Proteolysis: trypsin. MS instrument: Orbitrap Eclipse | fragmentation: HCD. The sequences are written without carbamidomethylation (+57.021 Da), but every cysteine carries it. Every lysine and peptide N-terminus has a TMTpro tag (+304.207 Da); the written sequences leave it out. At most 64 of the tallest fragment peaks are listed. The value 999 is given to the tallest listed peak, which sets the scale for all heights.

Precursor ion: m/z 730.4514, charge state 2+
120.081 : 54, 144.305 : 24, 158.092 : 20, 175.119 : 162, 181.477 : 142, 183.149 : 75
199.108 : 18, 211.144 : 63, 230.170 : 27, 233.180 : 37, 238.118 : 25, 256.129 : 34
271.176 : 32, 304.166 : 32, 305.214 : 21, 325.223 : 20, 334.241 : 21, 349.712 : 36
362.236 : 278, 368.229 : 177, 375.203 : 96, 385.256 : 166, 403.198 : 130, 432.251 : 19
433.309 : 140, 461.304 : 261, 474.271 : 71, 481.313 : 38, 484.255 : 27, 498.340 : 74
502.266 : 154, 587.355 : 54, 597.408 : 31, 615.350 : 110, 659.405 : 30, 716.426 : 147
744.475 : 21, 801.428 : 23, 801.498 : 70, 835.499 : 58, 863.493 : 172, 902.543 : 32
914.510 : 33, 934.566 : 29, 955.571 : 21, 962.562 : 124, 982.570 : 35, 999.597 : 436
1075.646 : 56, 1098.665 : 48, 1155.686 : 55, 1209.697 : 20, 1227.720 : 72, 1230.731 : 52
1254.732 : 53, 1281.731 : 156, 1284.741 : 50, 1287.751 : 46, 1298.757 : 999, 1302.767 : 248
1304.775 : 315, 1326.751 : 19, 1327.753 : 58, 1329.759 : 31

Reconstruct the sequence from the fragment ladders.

Precursor m/z 730.4514 at 2+ works out to 1458.888 Da neutral mass.

y ions read from the C-terminal end; the starting point is water plus a proton (19.018):
y1 175.119: +156.101 = R
y3 385.256: +210.137 = a gap consistent with L/I + P
y4 498.340: +113.084 = L/I
y5 597.408: +99.068 = V
y6 744.475: +147.067 = F
y7 801.498: +57.023 = G
y8 902.543: +101.045 = T
y9 999.597: +97.054 = P
y10 1098.665: +99.068 = V
The whole peptide (MH+) lies 361.23 above the last y ion, matching G with the terminal +304.21

b ions read from the N-terminal end; the starting point is a proton (1.007):
b1 362.236: +361.229 = G with the terminal +304.21
b2 461.304: +99.068 = V
b4 659.405: +198.101 = a gap consistent with P + T
b5 716.426: +57.021 = G
b6 863.493: +147.067 = F
b7 962.562: +99.069 = V
b8 1075.646: +113.084 = L/I
What is left from the last b ion to MH+ less water: 366.24 = an unread stretch

These steps get as far as GVPTGFVL(210.137 Da)R, leaving the gaps open. Leu and Ile weigh the same, so both are written L.

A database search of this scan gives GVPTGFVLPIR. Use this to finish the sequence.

210.137 Da is PI, whose residues add up to 210.137.
The peptide's calculated mass is 1458.888 Da.

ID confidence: high
Identified fragments: 175.119 = y1, 385.256 = y3, 498.340 = y4, 597.408 = y5, 744.475 = y6, 801.498 = y7, 902.543 = y8, 999.597 = y9, 1098.665 = y10, 362.236 = b1, 461.304 = b2, 659.405 = b4, 716.426 = b5, 863.493 = b6, 962.562 = b7, 1075.646 = b8, 158.092 = y1-NH3, 271.176 = y2-NH3, 368.229 = y3-NH3, 481.313 = y4-NH3, 982.570 = y9-NH3, 334.241 = a1, 433.309 = a2, 835.499 = a6, 934.566 = a7, 183.149 = internal LP-CO, 199.108 = internal PT, 211.144 = internal LP, 238.118 = internal PTG-H2O, 256.129 = internal PTG, 304.166 = internal GFV, 403.198 = internal PTGF, 502.266 = internal PTGFV, 615.350 = internal PTGFVL, 120.081 = immonium F, 305.214 = intact tag